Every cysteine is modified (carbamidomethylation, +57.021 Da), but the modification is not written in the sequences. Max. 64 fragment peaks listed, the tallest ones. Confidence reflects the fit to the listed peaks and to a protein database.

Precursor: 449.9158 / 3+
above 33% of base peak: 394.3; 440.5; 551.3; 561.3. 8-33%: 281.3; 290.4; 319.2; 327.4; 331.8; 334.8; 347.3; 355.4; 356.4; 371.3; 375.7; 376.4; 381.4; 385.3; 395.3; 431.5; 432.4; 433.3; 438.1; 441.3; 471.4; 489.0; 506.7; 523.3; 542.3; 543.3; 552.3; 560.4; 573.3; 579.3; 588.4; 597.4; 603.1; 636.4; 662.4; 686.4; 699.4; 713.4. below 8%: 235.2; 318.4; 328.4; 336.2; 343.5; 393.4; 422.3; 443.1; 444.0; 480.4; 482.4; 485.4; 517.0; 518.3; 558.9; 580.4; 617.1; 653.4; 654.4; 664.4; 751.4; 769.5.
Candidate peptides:
* GPYAPSITPFAVK (confidence 50%)
* GPYAPSLTPFAVK (confidence 50%)
Interpreted peaks under the best match:
561.3  y5
662.4  y6
331.8  y6^2
480.4  y9^2
597.4  y11^2
573.3  b6
686.4  b7
394.3  b8^2
769.5  b8-H2O

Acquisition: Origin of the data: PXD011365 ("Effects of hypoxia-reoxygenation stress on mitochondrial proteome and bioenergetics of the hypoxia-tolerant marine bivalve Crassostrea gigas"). Organism of origin: Magallana gigas. Sample details: material: gill mitochondria; extract: phosphoprotein-enriched mitochondrial proteins. The digesting enzyme was trypsin. The fragment scans are low resolution (about ±0.5 m/z).